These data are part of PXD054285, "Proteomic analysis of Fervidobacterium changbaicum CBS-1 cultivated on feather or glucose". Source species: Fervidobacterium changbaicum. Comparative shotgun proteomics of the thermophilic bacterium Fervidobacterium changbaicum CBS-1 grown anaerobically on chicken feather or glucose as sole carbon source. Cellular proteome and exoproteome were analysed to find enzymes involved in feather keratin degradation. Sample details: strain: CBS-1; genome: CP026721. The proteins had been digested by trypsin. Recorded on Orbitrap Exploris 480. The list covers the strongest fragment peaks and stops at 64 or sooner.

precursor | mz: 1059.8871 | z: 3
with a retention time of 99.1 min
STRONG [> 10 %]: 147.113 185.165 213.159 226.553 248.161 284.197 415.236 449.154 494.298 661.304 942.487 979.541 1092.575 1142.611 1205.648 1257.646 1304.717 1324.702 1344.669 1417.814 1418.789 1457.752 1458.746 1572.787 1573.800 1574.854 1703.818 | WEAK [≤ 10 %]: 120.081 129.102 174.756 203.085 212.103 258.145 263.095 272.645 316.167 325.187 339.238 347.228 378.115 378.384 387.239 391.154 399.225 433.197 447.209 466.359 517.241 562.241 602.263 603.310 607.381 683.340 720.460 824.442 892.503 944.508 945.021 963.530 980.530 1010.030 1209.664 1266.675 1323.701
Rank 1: FGADIVVGEGQSLGVTPNLGGPGIGFFTTLEK
Estimated confidence: 0.90
PTMs: none
Elemental formula: C145H225N35O45
Calculated monoisotopic mass: 3176.6394 Da
Precursor error: +0.0 ppm
Explained intensity: 15%
Observed mass: 3176.639 Da
Residues whose order the peaks leave open: F1-D4, I5-V6, V7-T16, P17-L19, P22-I24, G25-E31
Annotation:
y1 147.113
y8 942.487
y11 1209.664
y12 1266.675
y13 1323.701
y16++ 824.442
b4 391.154
b6 603.310
y1-H2O 129.102
y2-H2O 258.145
y14-H2O 1418.789
y19-NH3++ 944.508
imm. F 120.081
y13 isotope 1324.702